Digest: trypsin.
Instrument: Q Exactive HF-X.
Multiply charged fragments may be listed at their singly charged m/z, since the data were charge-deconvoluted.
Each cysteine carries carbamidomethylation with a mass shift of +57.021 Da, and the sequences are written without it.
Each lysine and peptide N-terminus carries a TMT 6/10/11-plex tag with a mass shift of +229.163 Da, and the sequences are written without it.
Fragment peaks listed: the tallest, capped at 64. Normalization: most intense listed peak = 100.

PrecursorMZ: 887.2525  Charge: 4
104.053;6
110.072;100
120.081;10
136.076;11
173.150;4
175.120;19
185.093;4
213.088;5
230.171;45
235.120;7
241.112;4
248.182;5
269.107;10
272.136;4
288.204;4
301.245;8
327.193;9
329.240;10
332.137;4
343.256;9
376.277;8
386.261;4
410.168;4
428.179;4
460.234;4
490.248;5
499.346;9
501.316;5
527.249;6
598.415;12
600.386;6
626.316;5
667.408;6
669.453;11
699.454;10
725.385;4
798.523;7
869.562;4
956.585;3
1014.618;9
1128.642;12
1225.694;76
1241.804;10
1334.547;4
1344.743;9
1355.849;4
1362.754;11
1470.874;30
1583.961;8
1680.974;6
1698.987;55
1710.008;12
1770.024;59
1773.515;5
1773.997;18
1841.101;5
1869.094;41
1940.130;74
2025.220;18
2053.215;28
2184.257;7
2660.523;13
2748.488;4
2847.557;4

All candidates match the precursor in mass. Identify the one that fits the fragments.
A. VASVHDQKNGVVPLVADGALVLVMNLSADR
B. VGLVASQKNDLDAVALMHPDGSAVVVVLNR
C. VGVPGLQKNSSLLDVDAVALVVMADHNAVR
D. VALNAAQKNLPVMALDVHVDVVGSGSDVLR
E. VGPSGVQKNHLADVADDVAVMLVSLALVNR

B
Ion matches (b and y): 2 for A, 27 for B, 3 for C, 3 for D and 4 for E.

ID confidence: 0.99
Marked peaks: 104.053 (immonium M); 110.072 (immonium H); 175.120 (y(1)); 185.093 (int(PD-CO)); 213.088 (int(PD)); 230.171 (cleaved tag); 235.120 (int(HP)); 241.112 (int(MH-CO)); 269.107 (int(MH)); 272.136 (y(2)-NH3); 301.245 (a(1)); 329.240 (b(1)); 386.261 (b(2)); 428.179 (int(PDGSA)); 499.346 (b(3)); 501.316 (y(4)); 527.249 (int(PDGSAV)); 598.415 (b(4)); 600.386 (y(5)); 669.453 (b(5)); 699.454 (y(6)); 798.523 (y(7)); 869.562 (y(8)); 956.585 (y(9)); 1128.642 (y(11)); 1225.694 (y(12)); 1241.804 (b(8)); 1344.743 (y(13)-H2O); 1355.849 (b(9)); 1362.754 (y(13)); 1470.874 (b(10)); 1583.961 (b(11)); 1680.974 (b(12)-H2O); 1698.987 (b(12)); 1770.024 (b(13)); 1773.515 (parent++); 1841.101 (a(14)); 1869.094 (b(14)); 1940.130 (b(15)); 2025.220 (a(16)); 2053.215 (b(16)); 2184.257 (b(17)); 2748.488 (b(23)); 2847.557 (b(24))